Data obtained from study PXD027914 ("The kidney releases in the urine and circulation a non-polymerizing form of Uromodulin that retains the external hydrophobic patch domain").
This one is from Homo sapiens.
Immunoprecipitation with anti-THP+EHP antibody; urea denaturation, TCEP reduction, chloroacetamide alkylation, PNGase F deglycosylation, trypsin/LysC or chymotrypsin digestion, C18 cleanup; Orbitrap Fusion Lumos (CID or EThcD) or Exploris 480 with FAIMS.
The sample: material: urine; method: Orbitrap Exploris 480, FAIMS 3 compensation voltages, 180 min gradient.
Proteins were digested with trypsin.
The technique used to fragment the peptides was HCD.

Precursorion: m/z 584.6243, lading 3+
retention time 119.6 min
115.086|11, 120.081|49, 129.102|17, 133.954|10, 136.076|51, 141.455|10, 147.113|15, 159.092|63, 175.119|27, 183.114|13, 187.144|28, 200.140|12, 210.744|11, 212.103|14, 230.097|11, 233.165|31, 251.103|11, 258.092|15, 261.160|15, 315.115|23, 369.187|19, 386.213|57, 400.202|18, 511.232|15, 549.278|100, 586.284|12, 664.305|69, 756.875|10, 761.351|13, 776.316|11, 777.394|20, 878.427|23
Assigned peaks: 120.081 = Imm-F | 136.076 = Imm-Y | 159.092 = Imm-W | 175.119 = y1 | 212.103 = int. PN | 230.097 = int. PC(cam)-CO | 233.165 = a2 | 258.092 = int. PC(cam) | 261.160 = b2 | 315.115 = int. PC(cam)G | 369.187 = y3-NH3 | 386.213 = y3 | 549.278 = y4 | 664.305 = y5 | 761.351 = b6 | 777.394 = y6 | 878.427 = y7
Ranked matches:
- IFWPC(cam)GLTIDYPNR (0.99)
Modified residues: carbamidomethylation on C5
Precursor mass error: +0.5 ppm
Share of listed intensity explained: 75%
Protein's organism: Homo sapiens
Precursor neutral mass: 1750.851 Da
Residues whose order the peaks leave open: I1-F2, W3-G6, P12-N13